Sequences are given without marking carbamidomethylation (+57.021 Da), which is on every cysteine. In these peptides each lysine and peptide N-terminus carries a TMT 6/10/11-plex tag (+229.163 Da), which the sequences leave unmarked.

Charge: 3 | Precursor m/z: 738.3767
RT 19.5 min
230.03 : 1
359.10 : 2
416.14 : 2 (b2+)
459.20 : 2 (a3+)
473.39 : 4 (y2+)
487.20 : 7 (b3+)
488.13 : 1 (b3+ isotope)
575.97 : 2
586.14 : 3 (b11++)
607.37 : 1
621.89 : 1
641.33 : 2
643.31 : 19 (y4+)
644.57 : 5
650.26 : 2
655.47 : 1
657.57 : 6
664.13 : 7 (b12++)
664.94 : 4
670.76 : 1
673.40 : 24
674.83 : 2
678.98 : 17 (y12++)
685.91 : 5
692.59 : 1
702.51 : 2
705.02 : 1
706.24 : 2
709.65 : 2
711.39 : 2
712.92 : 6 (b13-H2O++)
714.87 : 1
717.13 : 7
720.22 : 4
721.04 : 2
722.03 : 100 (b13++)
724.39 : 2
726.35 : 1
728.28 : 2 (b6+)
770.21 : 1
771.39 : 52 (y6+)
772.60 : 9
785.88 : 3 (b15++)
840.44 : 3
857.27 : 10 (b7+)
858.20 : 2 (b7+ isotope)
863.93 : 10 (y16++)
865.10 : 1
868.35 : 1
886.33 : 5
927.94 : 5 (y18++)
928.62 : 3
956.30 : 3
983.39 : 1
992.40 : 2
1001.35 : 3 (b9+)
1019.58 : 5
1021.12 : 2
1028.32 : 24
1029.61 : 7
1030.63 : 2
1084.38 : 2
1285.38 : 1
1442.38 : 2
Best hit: EGAP[Oxidation]GAEGSP[Oxidation]GRDGAP[Oxidation]GPK
Match confidence: 0.70

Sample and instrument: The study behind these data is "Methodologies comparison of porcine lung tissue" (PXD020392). Sample organism: Sus scrofa domesticus. The study compares lung proteomes of control pigs and pigs that breathed hydrogen sulfide, using this as a test case for MS2, SPS-MS3 and real-time-search MS3 acquisition of TMT-labelled peptides. All conditions are pooled in one TMT 11-plex, so each run holds a mix of control and H2S samples and differs only in acquisition method. Recorded for this sample: material: lung tissue; tmt mix: control and hydrogen sulfide inhalation lung samples; fraction: fraction 4. Proteins were digested with trypsin. Instrument: Orbitrap Fusion Lumos; fragmentation: CID. MS2 resolution: low (0.5 m/z tolerance).